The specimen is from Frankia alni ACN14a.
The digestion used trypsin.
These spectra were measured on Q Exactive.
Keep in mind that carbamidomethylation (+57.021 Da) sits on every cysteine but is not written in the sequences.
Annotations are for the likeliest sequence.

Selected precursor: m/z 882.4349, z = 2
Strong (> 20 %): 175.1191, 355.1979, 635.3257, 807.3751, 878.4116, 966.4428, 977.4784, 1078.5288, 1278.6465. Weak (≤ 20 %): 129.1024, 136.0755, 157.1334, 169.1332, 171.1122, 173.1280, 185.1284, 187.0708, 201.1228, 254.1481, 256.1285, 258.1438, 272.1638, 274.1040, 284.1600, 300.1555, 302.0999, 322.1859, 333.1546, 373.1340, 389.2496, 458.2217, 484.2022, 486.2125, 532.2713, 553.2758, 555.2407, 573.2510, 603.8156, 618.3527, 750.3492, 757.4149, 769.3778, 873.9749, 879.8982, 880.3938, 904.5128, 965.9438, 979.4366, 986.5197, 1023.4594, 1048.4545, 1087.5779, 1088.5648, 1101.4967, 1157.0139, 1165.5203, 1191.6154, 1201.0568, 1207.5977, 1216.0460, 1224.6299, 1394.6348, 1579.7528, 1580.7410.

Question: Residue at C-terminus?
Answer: R = arginine.

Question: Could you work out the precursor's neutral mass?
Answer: It comes to 1762.855 Da, via (m/z − 1.00728) × 2.

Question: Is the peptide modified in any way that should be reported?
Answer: No modifications to list.

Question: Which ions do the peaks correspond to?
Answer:
mz,ion
175.1191,y1
322.1859,y2
635.3257,y5
750.3492,y6
807.3751,y7
878.4116,y8
977.4784,y9
1078.5288,y10
1191.6154,y11
1278.6465,y12
185.1284,b2
300.1555,b3
573.2510,b6
555.2407,b6-H2O
769.3778,b8-H2O
157.1334,a2
272.1638,a3
171.1122,VA internal
173.1280,SL-CO internal
187.0708,GE internal
201.1228,SL internal
274.1040,GES internal
302.0999,DGE internal

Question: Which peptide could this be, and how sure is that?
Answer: ALDGESLTVAGDGQQFR, probability 99%